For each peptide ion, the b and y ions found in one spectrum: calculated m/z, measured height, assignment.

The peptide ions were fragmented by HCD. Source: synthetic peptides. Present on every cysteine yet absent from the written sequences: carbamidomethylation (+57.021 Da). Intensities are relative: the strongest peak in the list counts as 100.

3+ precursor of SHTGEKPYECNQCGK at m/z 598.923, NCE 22
(204.134 1) y2
(225.098 45) b2
(326.146 9) b3
(450.714 2) b8^2+
(492.223 1) y4
(512.210 1) b5
(515.235 3) b9^2+
(578.232 5) y9^2+
(595.251 1) b10^2+
(606.266 1) y5
(640.305 1) b6
(642.279 2) y10^2+
(706.800 1) y11^2+
(716.302 1) b12^2+
(735.311 31) y12^2+
(766.297 3) y6
(785.835 100) y13^2+
(796.317 1) b13^2+
(824.828 2) b14^2+
(1155.456 1) y9

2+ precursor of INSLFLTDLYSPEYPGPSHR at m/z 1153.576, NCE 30
(175.119 45) y1
(315.166 64) b3
(428.250 18) b4
(575.319 100) b5
(650.337 36) y6
(813.400 25) y7
(1039.496 46) y9
(1126.528 43) y10
(1289.591 35) y11
(1402.675 28) y12
(1517.702 43) y13
(1618.750 29) y14
(1731.834 34) y15

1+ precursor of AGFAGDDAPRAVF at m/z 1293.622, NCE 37
(276.134 21) b3
(347.171 4) b4
(492.293 7) y4
(519.220 5) b6
(589.346 24) y5
(634.247 6) b7
(660.383 100) y6
(775.410 28) y7
(958.438 7) b10
(1029.475 3) b11
(1128.543 3) b12

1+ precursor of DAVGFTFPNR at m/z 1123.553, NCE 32
(175.119 33) y1
(187.071 4) b2
(286.140 4) b3
(343.161 10) b4
(386.215 19) y3
(490.230 5) b5
(533.283 11) y4
(591.277 7) b6
(738.346 4) b7
(838.421 6) y7
(1008.526 100) y9

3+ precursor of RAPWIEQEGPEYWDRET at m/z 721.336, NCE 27
(120.066 9) y1
(228.146 18) b2
(249.108 2) y2
(256.142 5) b4^2+
(312.684 6) b5^2+
(325.198 2) b3
(353.661 3) y5^2+
(377.206 22) b6^2+
(405.209 24) y3
(435.193 7) y6^2+
(441.235 6) b7^2+
(505.756 16) b8^2+
(511.278 64) b4
(520.236 44) y4
(534.267 12) b9^2+
(548.241 78) y8^2+
(576.751 23) y9^2+
(582.793 2) b10^2+
(624.362 100) b5
(641.273 3) y10^2+
(647.315 7) b11^2+
(705.302 3) y11^2+
(706.315 91) y5
(728.846 3) b12^2+
(753.404 67) b6
(821.886 2) b13^2+
(869.379 65) y6
(881.463 41) b7
(957.450 6) b15^2+
(967.931 3) y15^2+
(998.421 19) y7
(1010.505 45) b8
(1021.971 10) b16^2+
(1067.527 57) b9
(1095.474 58) y8
(1152.496 61) y9
(1281.538 22) y10
(1293.622 12) b11
(1409.597 6) y11
(1456.686 3) b12

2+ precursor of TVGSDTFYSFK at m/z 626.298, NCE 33
(147.113 9) y1
(201.123 41) b2
(258.145 6) b3
(294.181 7) y2
(345.177 1) b4
(381.213 24) y3
(544.277 18) y4
(691.345 8) y5
(792.393 11) y6
(907.420 8) y7
(994.452 9) y8
(1051.473 100) y9
(1150.542 2) y10

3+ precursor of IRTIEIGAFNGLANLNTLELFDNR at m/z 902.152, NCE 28
(175.119 37) y1
(289.162 69) y2
(404.189 33) y3
(484.324 11) b4
(551.257 47) y4
(586.825 71) b11^2+
(613.367 26) b5
(617.825 25) y10^2+
(664.341 53) y5
(726.451 35) b6
(735.907 18) b14^2+
(783.472 18) b7
(792.449 40) b15^2+
(793.384 100) y6
(854.509 43) b8
(899.994 17) b17^2+
(906.468 55) y7
(1001.578 45) b9
(1007.516 61) y8
(1115.621 21) b10
(1121.559 86) y9
(1172.642 40) b11
(1234.643 27) y10
(1285.726 31) b12
(1419.723 35) y12
(1470.806 17) b14

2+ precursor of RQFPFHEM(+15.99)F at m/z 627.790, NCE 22
(166.086 2) y1
(285.167 4) b2
(313.122 23) y2
(407.211 6) b6^2+
(432.235 26) b3
(442.164 18) y3
(471.733 34) b7^2+
(545.250 100) b8^2+
(579.223 17) y4
(676.357 23) b5
(726.292 2) y5
(813.415 43) b6
(823.344 23) y6
(942.458 27) b7
(970.413 4) y7

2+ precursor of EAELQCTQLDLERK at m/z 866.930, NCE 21
(303.214 54) y2
(330.130 14) b3
(443.214 10) b4
(545.341 100) y4
(571.272 13) b5
(645.827 19) y10^2+
(660.367 35) y5
(702.369 89) y11^2+
(766.891 47) y12^2+
(773.452 17) y6
(793.878 18) b13^2+
(802.409 53) y13^2+
(901.510 15) y7
(1002.558 18) y8
(1162.589 53) y9
(1188.520 54) b10
(1290.647 42) y10
(1430.647 19) b12

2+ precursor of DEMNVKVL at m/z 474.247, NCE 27
(132.102 34) y1
(231.170 17) y2
(245.077 100) b2
(352.212 14) y6^2+
(359.165 3) b6^2+
(359.265 36) y3
(376.117 9) b3
(408.700 2) b7^2+
(416.733 1) y7^2+
(458.334 19) y4
(490.160 17) b4
(572.377 34) y5
(589.229 32) b5
(703.417 70) y6
(717.324 6) b6
(816.392 34) b7
(832.460 1) y7

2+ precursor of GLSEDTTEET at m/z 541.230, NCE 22
(120.066 100) y1
(171.113 32) b2
(249.108 18) y2
(258.145 13) b3
(387.187 10) b4
(502.214 12) b5
(603.262 14) b6
(704.310 6) b7
(833.352 23) b8
(911.348 13) y8
(962.395 36) b9